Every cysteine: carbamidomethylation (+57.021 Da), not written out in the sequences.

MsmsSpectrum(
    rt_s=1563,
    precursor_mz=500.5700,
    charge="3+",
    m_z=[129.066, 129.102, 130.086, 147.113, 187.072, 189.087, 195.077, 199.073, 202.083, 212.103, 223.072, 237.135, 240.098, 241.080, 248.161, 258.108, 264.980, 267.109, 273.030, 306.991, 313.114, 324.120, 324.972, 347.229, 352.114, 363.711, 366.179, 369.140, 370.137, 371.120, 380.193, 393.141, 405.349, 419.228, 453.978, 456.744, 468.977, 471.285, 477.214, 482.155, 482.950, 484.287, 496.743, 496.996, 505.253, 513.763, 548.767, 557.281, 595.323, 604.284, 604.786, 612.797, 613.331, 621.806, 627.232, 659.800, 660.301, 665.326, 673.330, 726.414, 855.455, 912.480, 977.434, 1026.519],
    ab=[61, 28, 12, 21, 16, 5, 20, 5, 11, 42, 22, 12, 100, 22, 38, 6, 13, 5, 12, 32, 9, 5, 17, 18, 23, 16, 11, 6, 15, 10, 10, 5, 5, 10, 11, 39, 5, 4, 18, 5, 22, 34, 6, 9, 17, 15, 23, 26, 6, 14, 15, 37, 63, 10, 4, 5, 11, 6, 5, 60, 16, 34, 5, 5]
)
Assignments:
* 147.113 = y1
* 248.161 = y2
* 347.229 = y3
* 484.287 = y4
* 613.331 = y5
* 726.414 = y6
* 363.711 = y6++
* 855.455 = y7
* 912.480 = y8
* 456.744 = y8++
* 1026.519 = y9
* 513.763 = y9++
* 557.281 = y10++
* 621.806 = y11++
* 258.108 = b2
* 129.102 = y1-H2O
* 130.086 = y1-NH3
* 595.323 = y5-H2O
* 419.228 = y7-H2O++
* 505.253 = y9-NH3++
* 548.767 = y10-NH3++
* 612.797 = y11-H2O++
* 240.098 = b2-H2O
* 241.080 = b2-NH3
* 369.140 = b3-H2O
* 627.232 = b6-H2O
* 187.072 = int. GE
* 202.083 = int. SN
* 237.135 = int. HV
* 267.109 = int. EH
* 366.179 = int. EHV
* 380.193 = int. IEH
Potential peptides:
- EQESNGEIEHVTK (0.99)
Calculated mass: 1498.6900 Da; From protein: Condensin-2 complex subunit D3 (NCAPD3, P42695); Position in protein: 1398-1410; Taxon: Homo sapiens; Observed mass: 1498.688 Da; Order taken from the database: E1-Q2

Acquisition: The sample was prepared from Homo sapiens. The experiment used HCD for fragmentation.